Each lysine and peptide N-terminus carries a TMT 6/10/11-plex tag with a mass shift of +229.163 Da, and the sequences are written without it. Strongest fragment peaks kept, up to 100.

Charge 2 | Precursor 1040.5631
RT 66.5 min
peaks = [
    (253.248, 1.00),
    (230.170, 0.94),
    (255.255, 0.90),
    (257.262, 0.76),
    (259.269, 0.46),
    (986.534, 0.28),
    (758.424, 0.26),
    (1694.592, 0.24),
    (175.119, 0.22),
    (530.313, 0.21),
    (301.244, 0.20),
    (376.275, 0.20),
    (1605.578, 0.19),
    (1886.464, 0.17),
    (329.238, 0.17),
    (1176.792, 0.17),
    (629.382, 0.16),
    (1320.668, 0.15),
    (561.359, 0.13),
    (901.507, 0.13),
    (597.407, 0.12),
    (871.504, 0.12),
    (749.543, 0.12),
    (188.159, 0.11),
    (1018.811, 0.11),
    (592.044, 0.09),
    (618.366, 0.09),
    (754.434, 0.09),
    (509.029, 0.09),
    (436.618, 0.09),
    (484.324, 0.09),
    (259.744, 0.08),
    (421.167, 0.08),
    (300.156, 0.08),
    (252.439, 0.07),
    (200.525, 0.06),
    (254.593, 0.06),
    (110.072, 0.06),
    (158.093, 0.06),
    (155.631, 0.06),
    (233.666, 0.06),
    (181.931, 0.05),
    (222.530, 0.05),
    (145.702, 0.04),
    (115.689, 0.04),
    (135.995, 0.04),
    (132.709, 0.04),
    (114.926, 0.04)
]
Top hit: VSNVEIDLAAM(+15.99)MGQK
Probability correct: 50%
Could also be: VSNVEIDLAAMM(+15.99)GQK (45%)
Positional isomers that this scan does not fully resolve.
Organism: Pisum sativum
Fragment ions under the best match: {"230.170": "cleaved tag", "301.244": "a1", "329.238": "b1", "376.275": "y1", "530.313": "b3", "561.359": "y3", "629.382": "b4", "758.424": "b5", "871.504": "b6", "986.534": "b7"}

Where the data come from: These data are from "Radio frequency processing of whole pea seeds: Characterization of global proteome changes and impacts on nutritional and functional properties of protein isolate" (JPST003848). The biological source of the sample is Lathyrus oleraceus subsp. oleraceus. Digestion protease: trypsin. Instrument = Q Exactive.